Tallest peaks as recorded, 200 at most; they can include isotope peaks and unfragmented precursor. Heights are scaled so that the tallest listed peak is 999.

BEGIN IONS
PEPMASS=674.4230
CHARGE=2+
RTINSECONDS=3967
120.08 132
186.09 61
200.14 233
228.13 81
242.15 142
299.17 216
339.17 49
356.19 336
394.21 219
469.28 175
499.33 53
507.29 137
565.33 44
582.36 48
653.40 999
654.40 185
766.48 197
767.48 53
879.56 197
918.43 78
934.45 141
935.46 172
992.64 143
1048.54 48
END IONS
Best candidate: NLQLLIPGPAALK (confidence 0.99)
Modified residues: none
Elemental formula: C63H110N16O16
Precursor mass error: +2.1 ppm
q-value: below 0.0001
Neutral mass: 1346.831 Da
Assigned peaks:
499.33: y5
653.40: y7
766.48: y8
879.56: y9
992.64: y10
228.13: b2
356.19: b3
469.28: b4
582.36: b5
339.17: b3-NH3
565.33: b5-NH3
200.14: a2
242.15: int LQ
394.21: int PGPAA
507.29: int PGPAAL
654.40: y7 isotope
767.48: y8 isotope

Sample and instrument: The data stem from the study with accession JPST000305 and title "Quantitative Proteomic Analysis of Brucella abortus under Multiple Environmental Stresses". Biological source: Brucella abortus. Conditions of this sample: strain: 104-M; material: cells. enzyme=trypsin. Instrument for these spectra: Q Exactive.